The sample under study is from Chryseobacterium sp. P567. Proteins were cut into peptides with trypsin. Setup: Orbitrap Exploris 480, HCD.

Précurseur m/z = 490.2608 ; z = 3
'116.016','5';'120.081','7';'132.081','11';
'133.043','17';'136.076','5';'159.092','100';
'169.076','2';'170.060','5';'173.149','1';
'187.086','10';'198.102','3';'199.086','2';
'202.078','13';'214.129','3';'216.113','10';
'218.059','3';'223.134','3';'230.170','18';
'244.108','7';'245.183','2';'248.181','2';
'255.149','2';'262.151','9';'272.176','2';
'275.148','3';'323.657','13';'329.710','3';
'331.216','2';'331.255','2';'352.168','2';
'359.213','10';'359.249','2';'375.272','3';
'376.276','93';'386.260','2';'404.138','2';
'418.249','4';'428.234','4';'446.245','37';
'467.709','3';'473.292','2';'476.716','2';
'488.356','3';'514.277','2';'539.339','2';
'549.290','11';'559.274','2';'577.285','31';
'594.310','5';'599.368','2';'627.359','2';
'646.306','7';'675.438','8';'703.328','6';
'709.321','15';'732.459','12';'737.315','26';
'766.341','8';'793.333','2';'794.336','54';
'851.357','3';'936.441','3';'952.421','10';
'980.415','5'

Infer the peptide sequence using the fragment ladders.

For the precursor at m/z 490.2608 in charge state 3+, the neutral mass is 1467.761 Da.

The y ions, taken from the C-terminus, build up from water plus a proton (19.018):
y1 376.276: +357.258 = K(+229.16)
y3 675.438: +299.162 = tentatively L/I + W, order unknown
y4 732.459: +57.021 = G
What is left from the last y ion to MH+: 736.31 = a gap that this step does not resolve

b ladder, read from the N-terminal end, beginning with a proton (1.007):
b1 359.213: +358.206 = E with the terminal +229.16
b2 446.245: +87.032 = S
b3 577.285: +131.040 = M
b4 737.315: +160.030 = C(+57.02)
b5 794.336: +57.021 = G
b6 980.415: +186.079 = W
From the last b ion up to MH+ less water: 470.34 = tentatively K(+229.16) + L/I, order unknown

Between the cleavages of b 980.415 and y 376.276, by the precursor mass: 113.08 = L/I

Answer: the peptide is [+229.1629]-ESMC[+57.0215]GWLK[+229.1629], with calculated mass 1467.762 Da. The mass differences alone cannot distinguish L from I.

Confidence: very high
Matched peaks:
  159.092 Imm-W
  376.276 y1
  794.336 b5
  446.245 b2
  577.285 b3
  737.315 b4
  230.170 whole tag
  133.043 Imm-C(cam)
  709.321 a4
  732.459 y4
  549.290 a3
  216.113 int(GW-CO)
  952.421 a6
  359.213 b1
  766.341 a5
  675.438 y3
  244.108 int(GW)
  980.415 b6
  418.249 a2
  428.234 b2-H2O
  329.710 y3-NH3++
  218.059 int(C[+57.0215]G)
  245.183 y2++
  559.274 b3-H2O
  331.216 a1
  404.138 int(C[+57.0215]GW)
  359.249 y1-NH3